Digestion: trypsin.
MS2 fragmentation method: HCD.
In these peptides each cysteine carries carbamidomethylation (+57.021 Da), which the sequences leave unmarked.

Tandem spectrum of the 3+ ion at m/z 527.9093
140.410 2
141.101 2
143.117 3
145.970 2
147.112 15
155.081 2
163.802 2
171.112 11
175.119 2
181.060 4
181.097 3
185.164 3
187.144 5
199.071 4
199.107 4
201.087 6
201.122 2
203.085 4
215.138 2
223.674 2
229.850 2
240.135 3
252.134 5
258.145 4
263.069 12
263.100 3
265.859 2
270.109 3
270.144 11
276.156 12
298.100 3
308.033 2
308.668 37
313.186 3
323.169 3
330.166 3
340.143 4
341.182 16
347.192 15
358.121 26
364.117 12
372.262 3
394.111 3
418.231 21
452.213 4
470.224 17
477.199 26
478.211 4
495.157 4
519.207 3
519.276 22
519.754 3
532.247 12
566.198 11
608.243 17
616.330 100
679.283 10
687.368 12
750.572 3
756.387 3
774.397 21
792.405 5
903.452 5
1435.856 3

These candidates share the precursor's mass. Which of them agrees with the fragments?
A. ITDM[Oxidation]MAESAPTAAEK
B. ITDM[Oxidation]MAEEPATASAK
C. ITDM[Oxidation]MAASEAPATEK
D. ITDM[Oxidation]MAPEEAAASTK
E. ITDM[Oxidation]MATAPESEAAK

Final answer: A, ITDM[Oxidation]MAESAPTAAEK. For the b and y ions, the match counts are 15 for A, 8 for B, 10 for C, 7 for D and 8 for E.

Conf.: good
Close rivals: ITDMM[Oxidation]AESAPTAAEK [speculative]
Peak identities, assuming the first:
y6+	616.330
y6++	308.668
b4+	477.199
y5+	519.276
y4+	418.231
y8+	774.397
b5+	608.243
int PTAAE	470.224
int APTA	341.182
y3+	347.192
y1+	147.112
int DM[Oxidation]	263.069
y7+	687.368
int TDM[Oxidation]	364.117
y2+	276.156
int APT	270.144
int PT-CO	171.112
b6+	679.283
int AE	201.087
int APT-H2O	252.134
a2+	187.144
y9+	903.452
int TDM[Oxidation]M	495.157
int MA	203.085
int PT	199.107
y2-H2O+	258.145
b3+	330.166
y8-H2O+	756.387
int DM[Oxidation]M	394.111
int PT-H2O	181.097
b2+	215.138